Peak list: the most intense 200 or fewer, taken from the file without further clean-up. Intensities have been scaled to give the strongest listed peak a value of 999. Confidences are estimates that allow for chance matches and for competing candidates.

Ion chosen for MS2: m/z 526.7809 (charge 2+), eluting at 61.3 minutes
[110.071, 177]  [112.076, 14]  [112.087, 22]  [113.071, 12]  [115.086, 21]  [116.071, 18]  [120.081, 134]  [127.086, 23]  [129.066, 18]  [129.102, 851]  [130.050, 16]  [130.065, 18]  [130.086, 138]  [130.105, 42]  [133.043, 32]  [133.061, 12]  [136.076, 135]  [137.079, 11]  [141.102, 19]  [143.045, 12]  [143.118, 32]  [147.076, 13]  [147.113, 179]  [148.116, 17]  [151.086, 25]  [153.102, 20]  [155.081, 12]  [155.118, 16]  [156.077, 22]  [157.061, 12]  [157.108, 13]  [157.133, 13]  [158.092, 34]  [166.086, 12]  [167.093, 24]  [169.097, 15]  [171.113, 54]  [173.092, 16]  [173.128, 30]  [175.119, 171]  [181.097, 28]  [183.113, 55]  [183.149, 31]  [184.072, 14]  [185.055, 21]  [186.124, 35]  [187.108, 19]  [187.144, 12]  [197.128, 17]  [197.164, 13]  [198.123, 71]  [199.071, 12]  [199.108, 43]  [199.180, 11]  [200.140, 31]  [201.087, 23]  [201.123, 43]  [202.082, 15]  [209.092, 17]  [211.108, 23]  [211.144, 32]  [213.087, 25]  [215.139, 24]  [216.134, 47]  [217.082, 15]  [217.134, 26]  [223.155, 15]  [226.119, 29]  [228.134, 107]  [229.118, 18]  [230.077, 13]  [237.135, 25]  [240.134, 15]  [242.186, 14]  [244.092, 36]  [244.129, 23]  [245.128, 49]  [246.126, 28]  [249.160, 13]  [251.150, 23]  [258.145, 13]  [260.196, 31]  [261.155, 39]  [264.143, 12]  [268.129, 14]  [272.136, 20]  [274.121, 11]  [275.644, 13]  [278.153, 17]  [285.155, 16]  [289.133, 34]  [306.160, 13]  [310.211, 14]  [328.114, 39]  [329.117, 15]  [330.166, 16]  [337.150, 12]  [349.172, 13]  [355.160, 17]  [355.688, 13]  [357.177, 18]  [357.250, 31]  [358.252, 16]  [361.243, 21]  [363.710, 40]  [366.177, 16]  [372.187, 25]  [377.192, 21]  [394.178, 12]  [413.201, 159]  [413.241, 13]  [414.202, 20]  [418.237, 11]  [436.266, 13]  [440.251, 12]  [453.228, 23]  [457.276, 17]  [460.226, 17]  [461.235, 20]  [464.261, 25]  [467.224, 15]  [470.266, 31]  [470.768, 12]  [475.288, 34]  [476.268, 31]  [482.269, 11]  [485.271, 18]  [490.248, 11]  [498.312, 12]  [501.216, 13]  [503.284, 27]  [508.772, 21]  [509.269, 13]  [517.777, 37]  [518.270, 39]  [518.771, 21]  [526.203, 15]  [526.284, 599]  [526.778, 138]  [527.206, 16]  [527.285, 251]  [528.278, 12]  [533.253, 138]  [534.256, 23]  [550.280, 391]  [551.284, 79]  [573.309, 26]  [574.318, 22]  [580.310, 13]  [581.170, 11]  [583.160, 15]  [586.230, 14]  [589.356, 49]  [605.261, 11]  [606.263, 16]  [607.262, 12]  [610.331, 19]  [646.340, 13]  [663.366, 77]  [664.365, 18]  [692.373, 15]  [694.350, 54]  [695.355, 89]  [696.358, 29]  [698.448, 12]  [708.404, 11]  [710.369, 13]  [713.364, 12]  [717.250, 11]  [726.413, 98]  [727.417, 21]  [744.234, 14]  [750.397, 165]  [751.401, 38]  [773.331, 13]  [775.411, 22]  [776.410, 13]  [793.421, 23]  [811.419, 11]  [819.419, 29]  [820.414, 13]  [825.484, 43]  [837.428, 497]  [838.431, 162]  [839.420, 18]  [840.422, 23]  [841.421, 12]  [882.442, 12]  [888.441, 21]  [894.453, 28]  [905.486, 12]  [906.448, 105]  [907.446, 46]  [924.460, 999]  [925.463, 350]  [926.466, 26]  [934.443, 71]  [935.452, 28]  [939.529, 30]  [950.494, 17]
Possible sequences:
#1 KSSSLPFMR [confident, 99%]
PTMs: none; Calculated monoisotopic mass: 1051.5485 Da; Share of listed intensity explained: 44%; Cleavages seen: 8 of 8; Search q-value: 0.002; Organism: Bos taurus; Precursor neutral mass: 1051.547 Da
Fragment matches: y1 at 175.119; y2 at 306.160; y3 at 453.228; y4 at 550.280; y4²⁺ at 275.644; y5 at 663.366; y6 at 750.397; y7 at 837.428; y8 at 924.460; b2 at 216.134; b5 at 503.284; y1-H2O at 157.108; y1-NH3 at 158.092; y2-NH3 at 289.133; y4-NH3 at 533.253; y5-NH3 at 646.340; y7-H2O at 819.419; y8-H2O at 906.448; b2-H2O at 198.123; b2-NH3 at 199.108; b3-H2O at 285.155; b4-H2O at 372.187; b5-H2O at 485.271; a5 at 475.288; p-H2O²⁺ at 517.777; p-NH3²⁺ at 518.270; p²⁺ at 526.778; int. SL-CO at 173.128; int. SL-H2O at 183.113; int. LP-CO at 183.149; int. SL at 201.123; int. LP at 211.144; int. PF-CO at 217.134; int. PF at 245.128; imm(R-NH3) at 112.087; imm(F) at 120.081; p-NH3²⁺ M+1 at 518.771; y4-NH3 M+1 at 534.256; y4 M+1 at 551.284; y5 M+1 at 664.365; y6 M+1 at 751.401; y7 M+1 at 838.431; y8-H2O M+1 at 907.446; y8 M+1 at 925.463; y8 M+2 at 926.466

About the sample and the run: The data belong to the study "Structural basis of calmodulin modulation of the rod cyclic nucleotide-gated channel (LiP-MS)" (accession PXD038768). Source organism: Bos taurus. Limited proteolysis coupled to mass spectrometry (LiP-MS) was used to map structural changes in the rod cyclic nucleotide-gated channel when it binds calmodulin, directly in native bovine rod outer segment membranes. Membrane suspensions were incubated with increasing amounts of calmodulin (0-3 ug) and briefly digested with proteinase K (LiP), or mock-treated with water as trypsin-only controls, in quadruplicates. The digesting enzyme was trypsin. Fragment spectra were generated by HCD and measured on Orbitrap Exploris 480.